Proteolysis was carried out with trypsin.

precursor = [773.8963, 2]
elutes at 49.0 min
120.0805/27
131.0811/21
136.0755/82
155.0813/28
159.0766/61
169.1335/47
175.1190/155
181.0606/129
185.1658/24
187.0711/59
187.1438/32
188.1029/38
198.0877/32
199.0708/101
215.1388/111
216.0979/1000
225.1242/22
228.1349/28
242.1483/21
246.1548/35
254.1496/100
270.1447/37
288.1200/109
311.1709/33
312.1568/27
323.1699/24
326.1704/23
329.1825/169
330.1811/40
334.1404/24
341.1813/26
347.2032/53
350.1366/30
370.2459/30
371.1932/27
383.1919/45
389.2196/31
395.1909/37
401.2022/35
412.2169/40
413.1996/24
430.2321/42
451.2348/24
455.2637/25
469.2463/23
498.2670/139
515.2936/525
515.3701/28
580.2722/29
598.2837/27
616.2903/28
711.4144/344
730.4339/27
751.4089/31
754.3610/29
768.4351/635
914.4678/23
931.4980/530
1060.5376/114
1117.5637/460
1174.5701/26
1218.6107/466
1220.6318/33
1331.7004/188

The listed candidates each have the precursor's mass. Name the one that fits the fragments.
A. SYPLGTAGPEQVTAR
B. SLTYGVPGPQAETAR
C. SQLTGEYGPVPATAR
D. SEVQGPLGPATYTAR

SQLTGEYGPVPATAR, option C.

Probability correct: 99%
Identified fragments:
  175.1190 y1
  246.1548 y2
  347.2032 y3
  515.2936 y5
  711.4144 y7
  768.4351 y8
  931.4980 y9
  1060.5376 y10
  1117.5637 y11
  1218.6107 y12
  1331.7004 y13
  216.0979 b2
  329.1825 b3
  430.2321 b4
  616.2903 b6
  330.1811 y3-NH3
  498.2670 y5-NH3
  751.4089 y8-NH3
  914.4678 y9-NH3
  198.0877 b2-H2O
  199.0708 b2-NH3
  311.1709 b3-H2O
  312.1568 b3-NH3
  412.2169 b4-H2O
  413.1996 b4-NH3
  598.2837 b6-H2O
  188.1029 a2
  131.0811 internal TG-CO
  155.0813 internal GP
  159.0766 internal TG
  187.0711 internal GE
  187.1438 internal LT-CO
  215.1388 internal LT
  242.1483 internal QL
  254.1496 internal GPV
  270.1447 internal PAT
  288.1200 internal TGE
  341.1813 internal PATA
  350.1366 internal GEY
  401.2022 internal LTGE
  136.0755 immonium Y